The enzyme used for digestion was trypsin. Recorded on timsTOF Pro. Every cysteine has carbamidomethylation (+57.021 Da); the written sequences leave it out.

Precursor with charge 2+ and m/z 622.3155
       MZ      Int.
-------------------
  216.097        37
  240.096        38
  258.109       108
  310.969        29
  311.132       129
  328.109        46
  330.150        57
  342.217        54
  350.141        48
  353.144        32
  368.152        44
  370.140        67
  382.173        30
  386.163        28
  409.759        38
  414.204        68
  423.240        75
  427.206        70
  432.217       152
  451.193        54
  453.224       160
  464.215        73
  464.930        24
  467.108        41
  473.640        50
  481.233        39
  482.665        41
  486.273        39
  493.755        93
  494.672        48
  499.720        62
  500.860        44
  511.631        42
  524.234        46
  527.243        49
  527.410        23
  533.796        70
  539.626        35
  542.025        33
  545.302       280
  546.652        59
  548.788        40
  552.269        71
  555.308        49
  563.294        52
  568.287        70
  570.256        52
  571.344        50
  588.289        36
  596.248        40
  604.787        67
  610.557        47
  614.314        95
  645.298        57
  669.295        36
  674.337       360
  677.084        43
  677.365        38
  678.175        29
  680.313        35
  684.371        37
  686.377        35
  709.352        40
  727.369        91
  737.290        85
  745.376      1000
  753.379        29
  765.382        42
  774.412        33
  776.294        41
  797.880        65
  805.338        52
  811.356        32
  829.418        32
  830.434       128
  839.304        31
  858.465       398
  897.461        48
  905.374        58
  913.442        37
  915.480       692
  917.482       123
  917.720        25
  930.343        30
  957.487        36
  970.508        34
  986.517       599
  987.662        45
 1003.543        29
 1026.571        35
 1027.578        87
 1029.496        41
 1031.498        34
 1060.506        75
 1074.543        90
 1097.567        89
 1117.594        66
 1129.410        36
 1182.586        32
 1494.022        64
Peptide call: EQAGIAELQER
Confidence: secure, 99%
Modified residues: none
Chemical formula: C51H86N16O20
Calculated mass: 1242.6204 Da
Explained intensity: 51%
Bonds covered: 7 of 10
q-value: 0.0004
Peak labels: [(240.096, "b2-H2O"), (258.109, "b2"), (311.132, "b3-H2O"), (368.152, "b4-H2O"), (386.163, "b4"), (414.204, "y3-H2O"), (432.217, "y3"), (481.233, "b5-H2O"), (493.755, "y9^2"), (545.302, "y4"), (548.788, "y10-H2O^2"), (552.269, "b6-H2O"), (674.337, "y5"), (727.369, "y6-H2O"), (745.376, "y6"), (858.465, "y7"), (897.461, "y8-H2O"), (915.480, "y8"), (986.517, "y9")]